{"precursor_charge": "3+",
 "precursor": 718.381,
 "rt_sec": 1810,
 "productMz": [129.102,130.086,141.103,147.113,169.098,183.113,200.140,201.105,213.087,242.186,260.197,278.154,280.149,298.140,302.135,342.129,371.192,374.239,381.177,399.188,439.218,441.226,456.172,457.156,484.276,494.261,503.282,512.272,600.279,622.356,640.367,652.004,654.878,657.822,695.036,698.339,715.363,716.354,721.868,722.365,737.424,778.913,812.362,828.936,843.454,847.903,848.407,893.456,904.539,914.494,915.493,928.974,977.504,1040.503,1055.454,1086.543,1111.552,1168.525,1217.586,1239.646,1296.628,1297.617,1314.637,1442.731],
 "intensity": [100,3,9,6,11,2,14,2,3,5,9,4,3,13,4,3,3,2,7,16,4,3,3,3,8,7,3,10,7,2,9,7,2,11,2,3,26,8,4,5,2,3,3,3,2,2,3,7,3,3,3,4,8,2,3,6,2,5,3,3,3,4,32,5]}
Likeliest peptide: AKPAETLKPMGN[Deamidated]AKPDENLK (confidence 99%)
Elemental formula: C93H157N25O31S
Matched intensity: 76%
Protein match: Myosin light chain kinase, smooth muscle (MYLK, Q15746)
Observed mass: 2152.121 Da
Residues the ladder does not order: A1-K2, T6-L7, G11-N12, P15-D16
Annotation:
mz,ion
147.113,y1
260.197,y2
374.239,y3
503.282,y4
715.363,y6
843.454,y7
914.494,y8
1086.543,y10
1217.586,y11
1314.637,y12
657.822,y12(2+)
1442.731,y13
721.868,y13(2+)
828.936,y15(2+)
893.456,y16(2+)
928.974,y17(2+)
977.504,y18(2+)
652.004,y18(3+)
200.140,b2
1239.646,b12
129.102,y1-H2O
130.086,y1-NH3
242.186,y2-H2O
698.339,y6-NH3
1296.628,y12-H2O
1297.617,y12-NH3
183.113,b2-NH3
298.140,PAE internal
302.135,AET internal
342.129,PDE internal
399.188,PAET internal
456.172,PDEN internal
512.272,PAETL internal
600.279,PMGN[Deamidated]AK internal
640.367,PAETLK internal
722.365,y13(2+) M+1
915.493,y8 M+1

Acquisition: This one is from Homo sapiens. Sample details: clinical group: histologically normal; time: adult; material: colon; extract: basic reversed-phase peptide fractionation; method: basic reversed-phase fractionation, LTQ Orbitrap Elite; fraction: 23. Fragmentation technique: HCD.